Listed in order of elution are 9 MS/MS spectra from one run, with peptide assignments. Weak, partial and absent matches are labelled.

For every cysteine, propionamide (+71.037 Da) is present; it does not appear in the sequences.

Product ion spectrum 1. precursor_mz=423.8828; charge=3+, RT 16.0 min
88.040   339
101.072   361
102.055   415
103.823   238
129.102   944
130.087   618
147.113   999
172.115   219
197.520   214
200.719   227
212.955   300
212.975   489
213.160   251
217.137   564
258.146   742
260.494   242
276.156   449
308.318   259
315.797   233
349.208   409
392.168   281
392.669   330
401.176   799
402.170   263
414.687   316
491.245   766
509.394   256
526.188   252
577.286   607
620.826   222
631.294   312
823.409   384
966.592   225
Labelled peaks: none made
Suggested sequence: unidentified
Observed mass: 1268.627 Da

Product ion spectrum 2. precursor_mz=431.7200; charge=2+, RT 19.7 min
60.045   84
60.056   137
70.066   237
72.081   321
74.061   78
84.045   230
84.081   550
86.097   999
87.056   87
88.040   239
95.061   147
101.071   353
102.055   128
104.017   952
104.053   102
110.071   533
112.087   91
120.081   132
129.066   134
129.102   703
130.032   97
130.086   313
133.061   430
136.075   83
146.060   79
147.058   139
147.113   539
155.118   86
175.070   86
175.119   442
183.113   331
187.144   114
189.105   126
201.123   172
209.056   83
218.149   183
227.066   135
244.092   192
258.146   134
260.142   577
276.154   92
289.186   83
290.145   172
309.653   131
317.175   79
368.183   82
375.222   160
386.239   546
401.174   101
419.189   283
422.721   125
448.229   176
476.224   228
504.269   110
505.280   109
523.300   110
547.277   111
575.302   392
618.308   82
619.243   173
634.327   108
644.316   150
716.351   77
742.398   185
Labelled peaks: none made
Suggested sequence: unknown
Observed mass: 861.425 Da

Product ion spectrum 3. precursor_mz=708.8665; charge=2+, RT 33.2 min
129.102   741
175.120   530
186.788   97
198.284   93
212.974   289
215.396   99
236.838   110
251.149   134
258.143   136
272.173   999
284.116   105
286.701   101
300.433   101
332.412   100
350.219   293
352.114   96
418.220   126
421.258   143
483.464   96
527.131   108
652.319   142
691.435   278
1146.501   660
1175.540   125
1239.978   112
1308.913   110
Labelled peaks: none made
Suggested sequence: no reliable match
Observed mass: 1415.718 Da

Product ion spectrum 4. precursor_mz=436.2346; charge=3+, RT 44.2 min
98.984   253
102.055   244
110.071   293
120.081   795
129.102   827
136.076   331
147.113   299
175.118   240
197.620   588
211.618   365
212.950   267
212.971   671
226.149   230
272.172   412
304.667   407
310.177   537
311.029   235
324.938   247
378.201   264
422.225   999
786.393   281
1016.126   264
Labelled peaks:
b3: 422.23
y1-H2O: 129.10
Imm-F: 120.08
y2: 310.18
b5 2+: 304.67
b3 2+: 211.62
Imm-Y: 136.08
y1: 147.11
Imm-H: 110.07
y6: 786.39
b6 2+: 378.20
Imm-E: 102.06
Suggested sequence: RQHVSFIEYK (0.95)
Modified residues: none
Protein: Mitochondrial import inner membrane translocase subunit Tim21 (TIMM21, A0AAA9U094)
Observed mass: 1305.682 Da

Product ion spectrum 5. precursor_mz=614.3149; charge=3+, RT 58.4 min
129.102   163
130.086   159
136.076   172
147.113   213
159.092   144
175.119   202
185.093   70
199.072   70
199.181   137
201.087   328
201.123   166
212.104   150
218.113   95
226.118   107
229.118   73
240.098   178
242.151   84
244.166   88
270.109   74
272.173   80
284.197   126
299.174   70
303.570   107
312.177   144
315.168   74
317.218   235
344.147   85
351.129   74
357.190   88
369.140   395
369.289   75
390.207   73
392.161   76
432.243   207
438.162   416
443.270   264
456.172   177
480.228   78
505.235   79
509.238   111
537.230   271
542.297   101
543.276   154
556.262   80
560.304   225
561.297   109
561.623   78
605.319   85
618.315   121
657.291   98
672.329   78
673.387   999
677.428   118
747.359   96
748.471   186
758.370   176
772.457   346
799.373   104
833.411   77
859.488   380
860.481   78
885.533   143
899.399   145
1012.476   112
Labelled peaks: none made
Suggested sequence: no peptide assigned
Observed mass: 1839.923 Da

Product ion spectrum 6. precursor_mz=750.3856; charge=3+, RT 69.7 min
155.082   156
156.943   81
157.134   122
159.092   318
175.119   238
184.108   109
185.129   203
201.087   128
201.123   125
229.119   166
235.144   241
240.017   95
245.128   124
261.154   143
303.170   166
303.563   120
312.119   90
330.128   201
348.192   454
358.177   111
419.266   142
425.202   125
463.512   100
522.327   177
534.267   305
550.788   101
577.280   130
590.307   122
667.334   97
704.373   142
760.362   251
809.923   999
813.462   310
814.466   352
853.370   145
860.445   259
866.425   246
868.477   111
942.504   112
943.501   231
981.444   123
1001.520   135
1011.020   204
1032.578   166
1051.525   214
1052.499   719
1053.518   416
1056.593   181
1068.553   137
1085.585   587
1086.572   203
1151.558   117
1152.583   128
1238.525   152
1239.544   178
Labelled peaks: none made
Suggested sequence: unidentified
Observed mass: 2248.135 Da

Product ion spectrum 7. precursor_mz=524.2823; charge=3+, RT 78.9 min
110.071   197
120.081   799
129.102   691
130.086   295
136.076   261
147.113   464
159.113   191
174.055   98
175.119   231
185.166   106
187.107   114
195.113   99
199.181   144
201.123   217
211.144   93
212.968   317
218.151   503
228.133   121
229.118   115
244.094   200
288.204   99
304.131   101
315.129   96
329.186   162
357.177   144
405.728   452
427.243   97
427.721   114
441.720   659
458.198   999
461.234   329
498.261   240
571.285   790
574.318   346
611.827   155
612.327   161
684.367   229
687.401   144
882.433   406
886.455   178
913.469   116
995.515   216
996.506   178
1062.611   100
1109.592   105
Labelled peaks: none made
Suggested sequence: no reliable match
Observed mass: 1569.825 Da

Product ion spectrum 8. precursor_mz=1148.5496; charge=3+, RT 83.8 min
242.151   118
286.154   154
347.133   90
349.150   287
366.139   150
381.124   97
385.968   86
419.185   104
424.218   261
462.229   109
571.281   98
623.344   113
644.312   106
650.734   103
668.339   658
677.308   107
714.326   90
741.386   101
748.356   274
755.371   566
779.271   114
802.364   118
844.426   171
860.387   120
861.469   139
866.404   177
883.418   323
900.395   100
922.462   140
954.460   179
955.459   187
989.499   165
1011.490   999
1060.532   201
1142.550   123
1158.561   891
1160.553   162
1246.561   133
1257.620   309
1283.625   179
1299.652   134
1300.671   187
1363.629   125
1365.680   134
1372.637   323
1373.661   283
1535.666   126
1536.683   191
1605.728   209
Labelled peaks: none made
Suggested sequence: no reliable match
Observed mass: 3442.627 Da

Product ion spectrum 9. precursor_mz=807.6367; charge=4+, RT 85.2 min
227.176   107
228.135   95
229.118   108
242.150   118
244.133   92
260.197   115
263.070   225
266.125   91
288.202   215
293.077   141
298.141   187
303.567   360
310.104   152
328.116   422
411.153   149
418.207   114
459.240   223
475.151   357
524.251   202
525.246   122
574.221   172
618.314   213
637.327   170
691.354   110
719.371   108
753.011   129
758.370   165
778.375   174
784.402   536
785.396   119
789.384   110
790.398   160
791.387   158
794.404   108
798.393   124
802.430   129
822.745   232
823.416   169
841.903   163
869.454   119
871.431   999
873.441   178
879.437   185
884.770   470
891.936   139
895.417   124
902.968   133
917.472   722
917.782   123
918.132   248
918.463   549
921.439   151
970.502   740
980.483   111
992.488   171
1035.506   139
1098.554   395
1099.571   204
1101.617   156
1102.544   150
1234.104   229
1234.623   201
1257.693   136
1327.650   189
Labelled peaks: none made
Suggested sequence: no peptide assigned
Observed mass: 3226.518 Da

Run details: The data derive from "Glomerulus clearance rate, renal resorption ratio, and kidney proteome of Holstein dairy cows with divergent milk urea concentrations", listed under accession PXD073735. The sample was obtained from Bos taurus. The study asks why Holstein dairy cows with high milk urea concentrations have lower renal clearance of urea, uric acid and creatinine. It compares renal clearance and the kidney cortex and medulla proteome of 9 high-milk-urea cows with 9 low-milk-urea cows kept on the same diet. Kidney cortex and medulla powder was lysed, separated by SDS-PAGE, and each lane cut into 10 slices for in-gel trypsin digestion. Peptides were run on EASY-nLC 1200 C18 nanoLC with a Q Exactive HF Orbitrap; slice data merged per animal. Sample conditions: strain: German Holstein; material: kidney cortex and medulla; medium: total mixed ration, 15% crude protein. enzyme=trypsin. These spectra were measured on Q Exactive HF.